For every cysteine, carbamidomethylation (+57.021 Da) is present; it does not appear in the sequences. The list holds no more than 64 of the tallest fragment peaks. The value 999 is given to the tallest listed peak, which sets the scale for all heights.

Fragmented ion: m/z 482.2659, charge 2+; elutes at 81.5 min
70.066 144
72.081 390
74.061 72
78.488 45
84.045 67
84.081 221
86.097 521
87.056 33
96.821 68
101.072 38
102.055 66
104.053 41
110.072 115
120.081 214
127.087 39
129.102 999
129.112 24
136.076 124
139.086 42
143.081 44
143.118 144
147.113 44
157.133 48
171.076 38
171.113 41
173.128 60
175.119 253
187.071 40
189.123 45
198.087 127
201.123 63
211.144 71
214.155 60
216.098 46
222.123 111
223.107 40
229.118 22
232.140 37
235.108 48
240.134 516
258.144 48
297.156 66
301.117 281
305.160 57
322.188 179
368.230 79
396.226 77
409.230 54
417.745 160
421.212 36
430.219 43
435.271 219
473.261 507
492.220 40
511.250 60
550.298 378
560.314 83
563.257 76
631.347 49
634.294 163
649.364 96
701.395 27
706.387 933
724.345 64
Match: EKGVDIFR
ID confidence: 0.99
Modifications: none | Chemical formula: C43H70N12O13 | Calculated monoisotopic mass: 962.5185 Da | Precursor mass error: -1.3 ppm | Explained intensity: 58% | Backbone bonds with an ion: 7 of 7 | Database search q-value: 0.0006 | Measured neutral mass: 962.517 Da | Residues whose order the peaks leave open: none
Interpreted peaks: 706.387 -> y6, 86.097 -> Imm-L/I, 240.134 -> b2-H2O, 473.261 -> prec-H2O++, 72.081 -> Imm-V, 550.298 -> y4, 175.119 -> y1, 84.081 -> Imm-K-NH3, 435.271 -> y3, 120.081 -> Imm-F, 322.188 -> y2, 417.745 -> y7++, 649.364 -> y5, 396.226 -> b4-H2O, 84.045 -> Imm-E-H2O, 102.055 -> a1, 297.156 -> b3-H2O, 201.123 -> int. DI-CO, 511.250 -> b5-H2O, 305.160 -> y2-NH3, 409.230 -> y7-NH3++, 258.144 -> b2, 129.112 -> Imm-R, 229.118 -> int. DI

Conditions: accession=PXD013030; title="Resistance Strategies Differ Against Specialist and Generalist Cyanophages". Conditions of this sample: organism: Synechococcus; treatment: cyanophage infection. Digestion protease: trypsin. Fragmentation: HCD; instrument: Q Exactive.